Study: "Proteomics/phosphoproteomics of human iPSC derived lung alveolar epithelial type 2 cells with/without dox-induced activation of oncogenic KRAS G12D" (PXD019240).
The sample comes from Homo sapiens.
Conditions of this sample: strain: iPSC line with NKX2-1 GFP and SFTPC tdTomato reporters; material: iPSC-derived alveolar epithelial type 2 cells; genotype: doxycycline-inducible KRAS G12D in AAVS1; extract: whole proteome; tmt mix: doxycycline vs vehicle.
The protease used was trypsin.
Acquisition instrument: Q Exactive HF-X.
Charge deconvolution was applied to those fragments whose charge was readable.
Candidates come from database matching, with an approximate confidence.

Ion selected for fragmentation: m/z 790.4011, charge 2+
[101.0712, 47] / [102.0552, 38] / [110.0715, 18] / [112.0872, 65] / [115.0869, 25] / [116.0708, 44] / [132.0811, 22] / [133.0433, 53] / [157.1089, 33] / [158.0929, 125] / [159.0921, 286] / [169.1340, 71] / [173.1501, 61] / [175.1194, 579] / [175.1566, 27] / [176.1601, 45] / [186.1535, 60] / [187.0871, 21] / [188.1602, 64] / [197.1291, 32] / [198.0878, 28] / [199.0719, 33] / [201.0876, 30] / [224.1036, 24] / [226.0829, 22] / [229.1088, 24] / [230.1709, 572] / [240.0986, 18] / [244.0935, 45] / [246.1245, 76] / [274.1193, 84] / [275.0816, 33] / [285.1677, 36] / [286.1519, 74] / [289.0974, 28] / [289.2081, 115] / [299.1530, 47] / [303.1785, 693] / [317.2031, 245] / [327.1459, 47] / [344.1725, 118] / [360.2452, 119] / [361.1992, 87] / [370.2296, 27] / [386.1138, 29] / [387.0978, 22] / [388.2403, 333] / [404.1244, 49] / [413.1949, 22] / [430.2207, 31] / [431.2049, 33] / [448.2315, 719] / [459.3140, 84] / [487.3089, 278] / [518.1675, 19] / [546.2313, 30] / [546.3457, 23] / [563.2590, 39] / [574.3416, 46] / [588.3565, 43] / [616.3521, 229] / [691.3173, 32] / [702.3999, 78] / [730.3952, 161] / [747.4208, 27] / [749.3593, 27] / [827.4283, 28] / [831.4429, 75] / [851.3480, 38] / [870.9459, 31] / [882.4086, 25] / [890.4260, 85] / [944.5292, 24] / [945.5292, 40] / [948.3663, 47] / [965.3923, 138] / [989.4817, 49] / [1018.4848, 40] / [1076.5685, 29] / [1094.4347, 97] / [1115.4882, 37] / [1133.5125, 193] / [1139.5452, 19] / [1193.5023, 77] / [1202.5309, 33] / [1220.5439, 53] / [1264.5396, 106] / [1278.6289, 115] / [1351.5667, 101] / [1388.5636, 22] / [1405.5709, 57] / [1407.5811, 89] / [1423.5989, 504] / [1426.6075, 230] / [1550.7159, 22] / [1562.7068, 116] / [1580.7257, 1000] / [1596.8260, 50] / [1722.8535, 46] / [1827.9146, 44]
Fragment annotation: 175.1194: y(1) +R, 303.1785: y(2) +Q, 749.3593: y(6), 574.3416: b(3) +(ac)-SSK(tmt), 702.3999: b(4) +Q, 831.4429: b(5) +E, 944.5292: b(6) +I, 157.1089: y(1)-H2O, 158.0929: y(1)-NH3, 285.1677: y(2)-H2O, 286.1519: y(2)-NH3, 199.0719: b(2)-H2O, 102.0552: a(1), 546.3457: a(3), 101.0712: immonium Q, 112.0872: immonium R-NH3, 230.1709: tag ion
Peptide call: (ac)-SSK(tmt)QEIMSDQR
Probability correct: 99%
PTMs: acetylation on the N-terminus and a TMT 6/10/11-plex tag on K3
Elemental formula: C61[13C]4H111N18[15N]O24S
Explained intensity: 25%
Backbone bonds with an ion: 6 of 10
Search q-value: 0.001
From protein: ESF1 homolog (ESF1, Q9H501)
Location: 2-12
Protein's organism: Homo sapiens
Precursor neutral mass: 1578.788 Da